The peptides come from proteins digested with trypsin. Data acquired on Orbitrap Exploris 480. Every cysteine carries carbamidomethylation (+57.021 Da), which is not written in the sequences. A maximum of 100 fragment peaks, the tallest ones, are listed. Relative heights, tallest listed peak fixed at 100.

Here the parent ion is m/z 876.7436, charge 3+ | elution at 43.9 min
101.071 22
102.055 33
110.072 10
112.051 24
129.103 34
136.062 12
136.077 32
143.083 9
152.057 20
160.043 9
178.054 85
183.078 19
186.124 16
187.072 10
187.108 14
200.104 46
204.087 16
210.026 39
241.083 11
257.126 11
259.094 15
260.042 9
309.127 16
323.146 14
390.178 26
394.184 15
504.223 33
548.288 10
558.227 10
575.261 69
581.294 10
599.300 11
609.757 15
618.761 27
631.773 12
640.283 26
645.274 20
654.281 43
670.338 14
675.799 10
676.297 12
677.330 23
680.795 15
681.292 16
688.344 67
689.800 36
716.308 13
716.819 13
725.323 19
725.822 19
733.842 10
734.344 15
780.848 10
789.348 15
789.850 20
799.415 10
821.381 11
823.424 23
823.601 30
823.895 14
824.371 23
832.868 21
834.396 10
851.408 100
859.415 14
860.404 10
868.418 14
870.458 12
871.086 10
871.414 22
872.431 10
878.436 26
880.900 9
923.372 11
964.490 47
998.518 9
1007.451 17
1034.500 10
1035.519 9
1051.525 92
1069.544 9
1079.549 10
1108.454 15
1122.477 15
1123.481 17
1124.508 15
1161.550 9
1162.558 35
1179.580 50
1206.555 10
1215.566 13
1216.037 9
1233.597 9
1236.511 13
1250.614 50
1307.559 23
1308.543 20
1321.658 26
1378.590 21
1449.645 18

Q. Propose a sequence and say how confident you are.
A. AQGKYEGSGEDGGAAAQSLYIANHAY
Est. probability: 99%
Other possibilities: none found

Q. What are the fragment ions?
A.
- 101.071: immonium Q
- 102.055: immonium E
- 110.072: immonium H
- 136.077: immonium Y
- 143.083: AA internal
- 183.078: b2-NH3
- 186.124: GK internal
- 187.072: EG internal
- 200.104: b2
- 257.126: b3
- 323.146: ANH internal
- 390.178: y3
- 394.184: ANHA internal
- 504.223: y4
- 548.288: b5
- 558.227: y5-NH3
- 575.261: y5
- 581.294: y10-H2O++
- 609.757: b13-H2O++
- 618.761: b13++
- 645.274: b14-H2O++
- 654.281: b14++
- 677.330: b6
- 680.795: b15-H2O++
- 681.292: b15-NH3++
- 688.344: y6
- 689.800: b15++
- 716.308: b16-H2O++
- 725.323: b16++
- 725.822: b16++ iso1
- 734.344: b7
- 789.348: b17++
- 789.850: b17++ iso1
- 821.381: b8
- 832.868: b18++
- 851.408: y7
- 860.404: b9-H2O
- 880.900: b19-NH3++
- 964.490: y8
- 1007.451: b10
- 1034.500: y9-NH3
- 1051.525: y9
- 1122.477: b11
- 1123.481: b11 iso1
- 1162.558: y10-NH3
- 1179.580: y10
- 1206.555: y24-NH3++
- 1215.566: b25-NH3++
- 1233.597: y11-NH3
- 1236.511: b13
- 1250.614: y11
- 1307.559: b14
- 1321.658: y12
- 1378.590: b15
- 1449.645: b16

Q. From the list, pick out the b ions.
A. b2, b3, b5, b6, b7, b8, b10, b11, b13, b14, b15, b16, b17 and b18.

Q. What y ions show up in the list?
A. y3, y4, y5, y6, y7, y8, y9, y10, y11 and y12.

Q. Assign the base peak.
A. mz=851.408; ion=y7; description=the last 7 residues (YIANHAY), charge 1+

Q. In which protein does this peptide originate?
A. Fructose-bisphosphate aldolase C (ALDOC, P09972), residues 339 to 364.